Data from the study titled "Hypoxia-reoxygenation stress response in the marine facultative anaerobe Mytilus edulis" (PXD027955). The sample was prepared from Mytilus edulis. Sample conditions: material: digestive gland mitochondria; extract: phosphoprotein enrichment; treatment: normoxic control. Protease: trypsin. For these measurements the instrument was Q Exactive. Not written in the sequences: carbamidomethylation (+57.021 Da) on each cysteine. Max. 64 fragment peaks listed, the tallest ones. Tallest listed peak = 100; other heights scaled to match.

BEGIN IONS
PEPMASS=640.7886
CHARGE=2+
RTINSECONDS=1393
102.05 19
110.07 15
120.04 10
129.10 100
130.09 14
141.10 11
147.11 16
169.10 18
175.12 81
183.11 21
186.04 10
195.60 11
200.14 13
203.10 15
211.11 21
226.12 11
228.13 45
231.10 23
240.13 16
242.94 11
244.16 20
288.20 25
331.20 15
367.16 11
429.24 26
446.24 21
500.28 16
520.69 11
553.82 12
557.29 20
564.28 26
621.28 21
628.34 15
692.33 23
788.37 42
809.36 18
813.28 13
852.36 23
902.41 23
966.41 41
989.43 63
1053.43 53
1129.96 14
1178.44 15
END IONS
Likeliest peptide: LNSNCQEM(ox)IR
Assignment confidence: high
Runners-up: -
Modifications: oxidation on M8; Chemical formula: C49H85N17O19S2; Calculated mass: 1279.5649 Da; Precursor mass error: -1.8 ppm; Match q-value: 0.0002; From protein: Transmembrane protein 214 (MEDL_34575, A0A8S3SJX2); Protein positions: 169-178; Observed mass: 1279.563 Da; Residues the ladder does not order: L1-N2, E7-M8
Fragment assignments: 175.12: y(1)+ | 288.20: y(2)+ | 564.28: y(4)+ | 692.33: y(5)+ | 852.36: y(6)+ | 966.41: y(7)+ | 1053.43: y(8)+ | 228.13: b(2)+ | 628.34: y(5)-CH4SO+ | 788.37: y(6)-CH4SO+ | 902.41: y(7)-CH4SO+ | 211.11: b(2)-NH3+ | 200.14: a(2)+ | 102.05: immonium E